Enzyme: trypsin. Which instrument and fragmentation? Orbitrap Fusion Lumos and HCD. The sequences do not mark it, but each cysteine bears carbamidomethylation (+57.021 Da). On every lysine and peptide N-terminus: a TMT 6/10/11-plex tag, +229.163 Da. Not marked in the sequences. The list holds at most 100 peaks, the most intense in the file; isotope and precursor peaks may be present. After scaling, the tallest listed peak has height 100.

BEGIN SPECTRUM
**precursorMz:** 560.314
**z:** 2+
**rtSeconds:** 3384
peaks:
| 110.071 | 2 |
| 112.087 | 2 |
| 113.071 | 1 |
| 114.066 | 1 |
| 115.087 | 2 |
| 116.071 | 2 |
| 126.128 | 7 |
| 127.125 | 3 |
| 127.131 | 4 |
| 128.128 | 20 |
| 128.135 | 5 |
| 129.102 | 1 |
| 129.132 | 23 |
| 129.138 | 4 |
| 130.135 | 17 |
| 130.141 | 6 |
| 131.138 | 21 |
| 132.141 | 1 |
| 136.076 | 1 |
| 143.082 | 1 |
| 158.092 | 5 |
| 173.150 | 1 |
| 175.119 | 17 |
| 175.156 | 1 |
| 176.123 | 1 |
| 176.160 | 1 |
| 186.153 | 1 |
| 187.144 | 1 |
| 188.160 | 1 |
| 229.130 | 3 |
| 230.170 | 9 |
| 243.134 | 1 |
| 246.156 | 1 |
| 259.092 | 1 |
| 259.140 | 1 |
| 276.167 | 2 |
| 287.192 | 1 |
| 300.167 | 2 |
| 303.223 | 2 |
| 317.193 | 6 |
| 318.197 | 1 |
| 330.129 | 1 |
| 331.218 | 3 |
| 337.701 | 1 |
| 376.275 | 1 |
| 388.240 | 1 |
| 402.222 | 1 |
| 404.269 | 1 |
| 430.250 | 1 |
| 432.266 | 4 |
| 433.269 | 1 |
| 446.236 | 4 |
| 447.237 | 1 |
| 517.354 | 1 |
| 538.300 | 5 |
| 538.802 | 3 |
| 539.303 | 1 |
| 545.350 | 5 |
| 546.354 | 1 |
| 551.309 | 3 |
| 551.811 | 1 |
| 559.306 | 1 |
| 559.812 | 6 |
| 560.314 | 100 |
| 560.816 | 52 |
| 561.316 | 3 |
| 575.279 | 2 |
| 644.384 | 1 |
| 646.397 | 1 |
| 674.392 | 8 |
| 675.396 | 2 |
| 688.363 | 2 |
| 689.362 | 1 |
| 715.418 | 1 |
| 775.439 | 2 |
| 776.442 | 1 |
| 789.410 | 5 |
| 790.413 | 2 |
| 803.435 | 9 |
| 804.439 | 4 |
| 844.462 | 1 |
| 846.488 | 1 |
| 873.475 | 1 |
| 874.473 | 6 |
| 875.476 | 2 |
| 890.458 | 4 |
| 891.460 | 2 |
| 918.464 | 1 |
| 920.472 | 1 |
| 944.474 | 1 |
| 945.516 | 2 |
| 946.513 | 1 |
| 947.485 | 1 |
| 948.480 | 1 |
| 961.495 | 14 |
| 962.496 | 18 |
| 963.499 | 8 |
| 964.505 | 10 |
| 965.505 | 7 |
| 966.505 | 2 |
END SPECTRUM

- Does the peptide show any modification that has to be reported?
  No, there is none to report.

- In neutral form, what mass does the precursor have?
  Taking the proton mass 1.00728 off the m/z and then multiplying by 2 gives 1118.613 Da.

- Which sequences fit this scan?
  TTIEEAAR, very strong, 99%

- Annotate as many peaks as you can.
  y1+ = 175.12 | y2+ = 246.16 | y3+ = 317.19 | y4+ = 446.24 | y5+ = 575.28 | y6+ = 688.36 | y7+ = 789.41 | b1+ = 331.22 | b2+ = 432.27 | b3+ = 545.35 | b4+ = 674.39 | b5+ = 803.44 | b6+ = 874.47 | b7+ = 945.52 | y1-NH3+ = 158.09 | y2-NH3+ = 229.13 | y3-NH3+ = 300.17 | a1+ = 303.22 | a2+ = 404.27 | a3+ = 517.35 | a4+ = 646.40 | a5+ = 775.44 | a6+ = 846.49 | p-H2O++ = 551.31 | p++ = 560.31 | internal AA-CO = 115.09 | internal AA = 143.08 | internal IE = 243.13 | internal EE = 259.09 | internal EEA = 330.13 | imm. R-NH3 = 112.09 | tag ion = 230.17 | reporter ion = 126.13 | reporter ion = 127.13 | reporter ion = 127.13 | reporter ion = 128.13 | reporter ion = 128.14 | reporter ion = 129.13 | reporter ion = 129.14 | reporter ion = 130.14 | reporter ion = 130.14 | reporter ion = 131.14 | reporter ion isotope = 132.14 | y1+ isotope = 176.12 | y3+ isotope = 318.20 | b2+ isotope = 433.27 | y4+ isotope = 447.24 | b3+ isotope = 546.35 | p-H2O++ isotope = 551.81 | p++ isotope = 560.82 | p++ 2nd isotope = 561.32 | b4+ isotope = 675.40 | y6+ isotope = 689.36 | a5+ isotope = 776.44 | y7+ isotope = 790.41 | b5+ isotope = 804.44 | b6+ isotope = 875.48 | b7+ isotope = 946.51

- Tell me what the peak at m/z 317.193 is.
  The peak at m/z 317.193 comes from y3+, that is, the last 3 residues (AAR), charge 1+.